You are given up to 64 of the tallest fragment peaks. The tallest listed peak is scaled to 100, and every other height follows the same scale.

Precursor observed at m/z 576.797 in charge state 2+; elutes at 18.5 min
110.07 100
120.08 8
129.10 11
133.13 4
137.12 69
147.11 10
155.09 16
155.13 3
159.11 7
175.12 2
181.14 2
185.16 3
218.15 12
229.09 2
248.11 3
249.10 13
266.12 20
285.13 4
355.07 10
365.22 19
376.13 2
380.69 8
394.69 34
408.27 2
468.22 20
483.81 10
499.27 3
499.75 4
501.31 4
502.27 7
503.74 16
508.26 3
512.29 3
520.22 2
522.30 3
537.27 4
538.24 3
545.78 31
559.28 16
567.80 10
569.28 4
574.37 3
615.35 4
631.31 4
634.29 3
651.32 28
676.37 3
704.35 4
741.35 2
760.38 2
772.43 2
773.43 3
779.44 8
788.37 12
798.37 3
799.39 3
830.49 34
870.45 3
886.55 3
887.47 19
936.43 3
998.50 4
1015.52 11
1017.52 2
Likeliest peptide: HQNSALHFAK
Assignment confidence: confident, 99%
Lower-ranked matches: -
Mods: none | Chemical formula: C51H77N17O14 | Source protein: M-phase phosphoprotein 8 (MPHOSPH8, Q99549) | Residues: 699-708 | Species: Homo sapiens
Ions assigned: 110.07 = immonium H, 120.08 = immonium F, 129.10 = y1-18, 147.11 = y1, 218.15 = y2, 248.11 = b2-18, 249.10 = b2-17, 266.12 = b2, 285.13 = int HF, 365.22 = y3, 394.69 = b7(2+), 468.22 = b8(2+), 499.27 = y9-18(2+), 499.75 = y9-17(2+), 502.27 = y4, 503.74 = b9(2+), 508.26 = y9(2+), 520.22 = b5-18, 538.24 = b5, 567.80 = prec-18(2+), 615.35 = y5, 634.29 = b6-17, 651.32 = b6, 760.38 = a7, 773.43 = y7, 788.37 = b7, 870.45 = y8-17, 887.47 = y8, 998.50 = y9-17, 1015.52 = y9

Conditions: Sample: Homo sapiens. Conditions of this sample: extract: whole proteome; method: triplex SILAC (light/medium/heavy), basic reversed-phase fractionation, Q Exactive; silac mix: light lenalidomide 1 uM, medium lenalidomide 10 uM, heavy DMSO; fraction: 22. Proteolysis was carried out with trypsin. The spectra were recorded with HCD fragmentation.